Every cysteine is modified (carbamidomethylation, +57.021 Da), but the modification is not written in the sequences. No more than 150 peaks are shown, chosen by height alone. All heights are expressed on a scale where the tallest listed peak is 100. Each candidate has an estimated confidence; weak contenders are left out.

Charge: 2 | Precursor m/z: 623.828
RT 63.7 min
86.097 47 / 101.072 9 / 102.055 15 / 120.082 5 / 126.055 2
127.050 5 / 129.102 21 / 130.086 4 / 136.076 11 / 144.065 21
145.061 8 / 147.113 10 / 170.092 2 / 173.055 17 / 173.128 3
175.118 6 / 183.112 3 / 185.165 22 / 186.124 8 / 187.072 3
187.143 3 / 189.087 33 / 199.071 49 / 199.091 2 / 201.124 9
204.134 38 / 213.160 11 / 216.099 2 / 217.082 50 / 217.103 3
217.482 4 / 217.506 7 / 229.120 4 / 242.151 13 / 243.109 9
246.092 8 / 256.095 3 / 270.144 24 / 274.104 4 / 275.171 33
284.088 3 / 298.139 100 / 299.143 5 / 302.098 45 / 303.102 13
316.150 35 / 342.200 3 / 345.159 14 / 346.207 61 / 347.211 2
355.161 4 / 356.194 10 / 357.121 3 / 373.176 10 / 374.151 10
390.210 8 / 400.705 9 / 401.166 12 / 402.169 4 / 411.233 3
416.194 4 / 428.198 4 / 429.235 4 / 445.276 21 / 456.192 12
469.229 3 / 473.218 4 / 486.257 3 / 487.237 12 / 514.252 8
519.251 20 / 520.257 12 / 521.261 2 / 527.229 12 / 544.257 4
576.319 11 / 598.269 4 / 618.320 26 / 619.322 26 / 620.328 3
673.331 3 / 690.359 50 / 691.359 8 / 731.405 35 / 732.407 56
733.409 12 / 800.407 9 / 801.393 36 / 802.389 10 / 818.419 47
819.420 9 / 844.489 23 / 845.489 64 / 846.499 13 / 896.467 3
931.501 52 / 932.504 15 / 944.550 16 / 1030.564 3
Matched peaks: 147.11 is y1; 204.13 is y2; 275.17 is y3; 346.21 is y4; 445.28 is y5; 576.32 is y6; 690.36 is y7; 818.42 is y8; 931.50 is y9; 1030.56 is y10; 217.08 is b2; 316.15 is b3; 429.24 is b4; 129.10 is y1-H2O; 130.09 is y1-NH3; 186.12 is y2-H2O; 673.33 is y7-NH3; 801.39 is y8-NH3; 199.07 is b2-H2O; 298.14 is b3-H2O; 189.09 is a2; 173.13 is internal TV-CO; 183.11 is internal TV-H2O; 185.17 is internal VL-CO; 201.12 is internal TV; 213.16 is internal VL; 242.15 is internal LQ; 243.11 is internal QN; 246.09 is internal NM; 345.16 is internal NMV; 356.19 is internal LQN; 374.15 is internal QNM; 416.19 is internal NMVA; 473.22 is internal QNMV; 86.10 is immonium L/I; 101.07 is immonium Q; 299.14 is b3-H2O isotope; 347.21 is y4 isotope; 691.36 is y7 isotope; 802.39 is y8-NH3 isotope; 819.42 is y8 isotope; 932.50 is y9 isotope
Putative IDs:
1) DTVLQNMVAAGK	0.99
Theoretical neutral mass: 1245.6387 Da
Matched intensity: 58%
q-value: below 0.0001
Species: Streptococcus mutans
Measured neutral mass: 1245.641 Da

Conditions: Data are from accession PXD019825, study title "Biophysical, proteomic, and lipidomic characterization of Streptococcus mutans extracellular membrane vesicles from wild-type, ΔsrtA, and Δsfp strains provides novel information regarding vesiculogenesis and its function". The sample was prepared from Streptococcus mutans serotype C. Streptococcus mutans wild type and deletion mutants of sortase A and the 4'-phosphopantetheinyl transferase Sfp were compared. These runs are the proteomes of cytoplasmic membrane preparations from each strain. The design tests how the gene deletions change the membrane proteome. The sample: material: cytoplasmic membrane; medium: Terleckyj defined medium; genotype: srtA deletion. Proteins were cut into peptides with trypsin. The instrument in this experiment was Q Exactive HF.